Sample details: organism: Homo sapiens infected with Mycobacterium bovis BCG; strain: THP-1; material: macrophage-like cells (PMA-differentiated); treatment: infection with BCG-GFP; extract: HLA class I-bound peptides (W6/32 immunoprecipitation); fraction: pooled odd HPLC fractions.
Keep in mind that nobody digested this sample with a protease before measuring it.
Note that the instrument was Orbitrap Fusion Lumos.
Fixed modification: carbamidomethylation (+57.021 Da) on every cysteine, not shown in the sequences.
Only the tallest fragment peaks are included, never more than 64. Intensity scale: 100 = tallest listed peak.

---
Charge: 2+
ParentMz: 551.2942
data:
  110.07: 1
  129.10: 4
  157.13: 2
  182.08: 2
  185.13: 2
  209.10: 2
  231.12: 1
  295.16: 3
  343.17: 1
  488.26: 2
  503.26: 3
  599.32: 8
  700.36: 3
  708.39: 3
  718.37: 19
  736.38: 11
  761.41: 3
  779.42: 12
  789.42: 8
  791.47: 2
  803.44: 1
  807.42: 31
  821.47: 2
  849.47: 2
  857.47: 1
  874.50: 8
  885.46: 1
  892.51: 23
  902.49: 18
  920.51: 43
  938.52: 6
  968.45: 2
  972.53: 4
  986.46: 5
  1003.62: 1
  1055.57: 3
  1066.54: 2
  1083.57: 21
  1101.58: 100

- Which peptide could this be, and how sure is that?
  EGRQKHALY - 99%

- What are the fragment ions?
  110.07  imm(H)
157.13  int AL-CO
182.08  y1
185.13  int AL
209.10  int HA
295.16  y2
343.17  b3
503.26  y4
599.32  b5
708.39  a6
718.37  b6-H2O
736.38  b6
779.42  a7
807.42  b7
892.51  a8
902.49  b8-H2O
920.51  b8
972.53  y8
1101.58  precursor